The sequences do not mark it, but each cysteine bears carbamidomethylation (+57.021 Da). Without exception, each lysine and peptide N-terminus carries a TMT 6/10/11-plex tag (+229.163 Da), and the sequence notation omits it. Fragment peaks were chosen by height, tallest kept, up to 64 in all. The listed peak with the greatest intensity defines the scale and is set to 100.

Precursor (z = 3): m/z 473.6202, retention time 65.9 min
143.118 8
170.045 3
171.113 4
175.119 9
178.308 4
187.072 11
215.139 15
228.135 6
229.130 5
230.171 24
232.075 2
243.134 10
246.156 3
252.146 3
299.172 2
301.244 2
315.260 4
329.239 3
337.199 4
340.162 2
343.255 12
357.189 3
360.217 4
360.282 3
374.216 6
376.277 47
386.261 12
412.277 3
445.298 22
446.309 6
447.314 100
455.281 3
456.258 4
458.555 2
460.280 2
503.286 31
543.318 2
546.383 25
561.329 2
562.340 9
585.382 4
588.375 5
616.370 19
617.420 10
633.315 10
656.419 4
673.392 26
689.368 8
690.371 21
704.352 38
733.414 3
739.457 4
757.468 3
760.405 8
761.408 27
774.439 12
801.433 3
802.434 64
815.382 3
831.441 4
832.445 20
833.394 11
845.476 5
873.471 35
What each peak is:
mz,ion
376.277,y1 +K
447.314,y2 +A
546.383,y3 +V
617.420,y4 +A
343.255,b1 +L
503.286,b2 +C
616.370,b3 +L
673.392,b4 +G
802.434,b5 +E
873.471,b6 +A
315.260,a1
588.375,a3
774.439,a5
845.476,a6
143.118,internal-LG-CO
171.113,internal-LG
187.072,internal-GE
230.171,whole tag
Peptide matches:
- LCLGEAVAK	0.99
PTMs: only the fixed ones
Chemical formula: C57[13C]8H113N13[15N]2O17S
Calculated mass: 1417.8369 Da
Cleavages seen: 8 of 8
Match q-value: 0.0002
Observed mass: 1417.839 Da
Residues whose order the peaks leave open: none

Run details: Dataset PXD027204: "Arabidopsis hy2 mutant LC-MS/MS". Sample origin: Arabidopsis thaliana. Sample details: strain: Col-4; material: seedlings; genotype: wild type; medium: half-strength Murashige and Skoog, 1% sucrose, agar; fraction: 5. Proteolysis: trypsin. Instrument: Orbitrap Fusion Lumos (fragmentation by HCD).